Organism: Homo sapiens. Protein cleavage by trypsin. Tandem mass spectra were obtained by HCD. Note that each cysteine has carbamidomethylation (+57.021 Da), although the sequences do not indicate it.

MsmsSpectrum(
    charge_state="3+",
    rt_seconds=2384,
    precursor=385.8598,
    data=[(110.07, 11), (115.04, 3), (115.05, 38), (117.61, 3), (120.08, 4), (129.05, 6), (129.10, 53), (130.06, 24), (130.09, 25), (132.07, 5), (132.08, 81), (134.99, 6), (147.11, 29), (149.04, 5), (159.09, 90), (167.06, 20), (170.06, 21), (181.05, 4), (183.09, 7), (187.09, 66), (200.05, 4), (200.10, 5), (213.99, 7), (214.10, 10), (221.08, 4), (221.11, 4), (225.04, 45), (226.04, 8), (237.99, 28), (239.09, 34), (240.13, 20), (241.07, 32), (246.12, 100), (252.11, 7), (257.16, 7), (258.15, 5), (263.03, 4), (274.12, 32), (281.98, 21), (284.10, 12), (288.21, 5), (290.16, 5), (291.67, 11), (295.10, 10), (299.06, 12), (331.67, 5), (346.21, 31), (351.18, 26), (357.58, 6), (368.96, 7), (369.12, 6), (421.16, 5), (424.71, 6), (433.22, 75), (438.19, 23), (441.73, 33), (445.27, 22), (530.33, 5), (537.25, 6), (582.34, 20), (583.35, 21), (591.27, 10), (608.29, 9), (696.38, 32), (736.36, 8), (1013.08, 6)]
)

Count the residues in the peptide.
Residues: 9.

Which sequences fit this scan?
SWWNHVAQK (firm, 99%)

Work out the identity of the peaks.
mz,ion
147.11,y1
346.21,y3
445.27,y4
582.34,y5
291.67,y5(2+)
696.38,y6
441.73,y7(2+)
274.12,b2
129.10,y1-H2O
130.09,y1-NH3
257.16,y2-H2O
258.15,y2-NH3
433.22,y7-NH3(2+)
246.12,a2
351.18,int NHV
438.19,int WNH
537.25,int WNHV
110.07,immonium H
159.09,immonium W

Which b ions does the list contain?
b2.

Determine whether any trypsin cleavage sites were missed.
Missed sites: 0.

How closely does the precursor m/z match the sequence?
m/z calculated: 385.8613. Resulting error: -3.9 ppm.